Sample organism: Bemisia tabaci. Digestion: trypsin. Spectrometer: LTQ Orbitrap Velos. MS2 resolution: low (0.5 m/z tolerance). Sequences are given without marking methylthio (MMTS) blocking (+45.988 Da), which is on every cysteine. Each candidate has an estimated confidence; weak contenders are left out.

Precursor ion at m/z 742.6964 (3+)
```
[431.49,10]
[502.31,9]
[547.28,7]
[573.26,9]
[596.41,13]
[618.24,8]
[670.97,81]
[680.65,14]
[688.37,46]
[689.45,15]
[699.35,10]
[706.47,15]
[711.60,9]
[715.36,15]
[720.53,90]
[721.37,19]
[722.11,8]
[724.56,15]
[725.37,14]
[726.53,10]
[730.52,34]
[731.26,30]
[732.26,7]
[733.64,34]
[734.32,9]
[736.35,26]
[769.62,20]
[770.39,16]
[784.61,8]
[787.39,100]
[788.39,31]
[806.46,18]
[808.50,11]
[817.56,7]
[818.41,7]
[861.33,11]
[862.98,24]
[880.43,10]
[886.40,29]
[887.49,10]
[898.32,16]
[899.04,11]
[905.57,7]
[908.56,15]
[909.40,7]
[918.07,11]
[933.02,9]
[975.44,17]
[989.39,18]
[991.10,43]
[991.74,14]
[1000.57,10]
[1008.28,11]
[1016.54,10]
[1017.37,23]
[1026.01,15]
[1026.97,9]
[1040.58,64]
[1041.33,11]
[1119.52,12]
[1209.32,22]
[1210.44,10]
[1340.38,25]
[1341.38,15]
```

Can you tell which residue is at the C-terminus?
Lysine, written K.

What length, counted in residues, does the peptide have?
21 residues long.

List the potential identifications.
- LIGADDEFFSNMVVDAANAVK (almost certain, 99%)

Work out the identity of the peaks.
502.31 y5+, 573.26 y6+, 670.97 b12++, 688.37 y7+, 689.45 y7+ iso1, 720.53 b13++, 787.39 y8+, 788.39 y8+ iso1, 861.33 b8+, 862.98 b16++, 886.40 y9+, 887.49 y9+ iso1, 898.32 b17++, 991.10 b19++, 1000.57 y19++, 1008.28 b9+, 1017.37 y10+, 1040.58 b20++, 1209.32 b11+, 1210.44 b11+ iso1, 1340.38 b12+, 1341.38 b12+ iso1

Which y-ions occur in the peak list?
y5, y6, y7, y8, y9, y10 and y19.